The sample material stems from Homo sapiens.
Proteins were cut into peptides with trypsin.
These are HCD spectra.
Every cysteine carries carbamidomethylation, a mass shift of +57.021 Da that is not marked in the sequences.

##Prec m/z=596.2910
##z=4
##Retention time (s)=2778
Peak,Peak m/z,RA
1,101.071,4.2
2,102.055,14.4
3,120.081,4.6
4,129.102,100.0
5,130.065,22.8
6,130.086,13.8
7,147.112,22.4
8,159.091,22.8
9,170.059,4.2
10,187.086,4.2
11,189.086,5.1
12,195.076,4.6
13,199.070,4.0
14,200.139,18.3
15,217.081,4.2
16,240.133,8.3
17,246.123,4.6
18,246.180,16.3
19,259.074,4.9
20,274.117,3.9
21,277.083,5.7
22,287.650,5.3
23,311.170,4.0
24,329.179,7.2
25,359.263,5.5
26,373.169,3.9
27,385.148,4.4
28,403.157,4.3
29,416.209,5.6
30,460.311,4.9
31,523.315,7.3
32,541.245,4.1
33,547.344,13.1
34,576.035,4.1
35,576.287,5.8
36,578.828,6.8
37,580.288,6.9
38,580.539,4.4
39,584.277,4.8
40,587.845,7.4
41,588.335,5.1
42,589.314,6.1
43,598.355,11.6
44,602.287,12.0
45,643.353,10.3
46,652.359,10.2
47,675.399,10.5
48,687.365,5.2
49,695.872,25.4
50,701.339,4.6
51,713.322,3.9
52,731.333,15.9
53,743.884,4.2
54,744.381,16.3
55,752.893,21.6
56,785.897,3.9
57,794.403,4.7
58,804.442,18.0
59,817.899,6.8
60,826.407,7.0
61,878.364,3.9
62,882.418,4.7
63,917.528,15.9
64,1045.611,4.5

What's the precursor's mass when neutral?
2381.135 Da = 4 × (m/z − 1.00728).

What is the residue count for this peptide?
20 residues long.

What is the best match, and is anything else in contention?
AKESWEM[Oxidation]NSEEKLEQSTIVK
Conf.: 99%
Also possible: none

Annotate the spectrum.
{"147.11": "y1", "246.18": "y2", "359.26": "y3", "460.31": "y4", "547.34": "y5", "675.40": "y6", "804.44": "y7", "917.53": "y8", "1045.61": "y9", "523.32": "y9++", "652.36": "y11++", "695.87": "y12++", "752.89": "y13++", "826.41": "y14++", "200.14": "b2", "329.18": "b3", "416.21": "b4", "602.29": "b5", "731.33": "b6", "878.36": "b7", "129.10": "y1-H2O", "130.09": "y1-NH3", "578.83": "y10-H2O++", "643.35": "y11-H2O++", "687.37": "y12-NH3++", "743.88": "y13-H2O++", "744.38": "y13-NH3++", "817.90": "y14-NH3++", "882.42": "y15-NH3++", "311.17": "b3-H2O", "584.28": "b5-H2O", "713.32": "b6-H2O", "580.29": "p-CH4SO++++", "189.09": "internal ST", "199.07": "internal ES-H2O", "217.08": "internal ES", "246.12": "internal SW-CO", "259.07": "internal EM[Oxidation]-H2O", "274.12": "internal SW", "277.08": "internal EM[Oxidation]", "385.15": "internal ESW-H2O", "403.16": "internal ESW", "101.07": "immonium Q", "102.06": "immonium E", "159.09": "immonium W", "580.54": "p-CH4SO++++ isotope"}

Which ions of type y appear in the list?
y1, y2, y3, y4, y5, y6, y7, y8, y9, y11, y12, y13 and y14.

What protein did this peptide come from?
Peptidyl-prolyl cis-trans isomerase FKBP4 (FKBP4, Q02790), residues 255 to 274.

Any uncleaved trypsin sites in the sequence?
The chain stayed uncut after K2 and K12, which makes 2.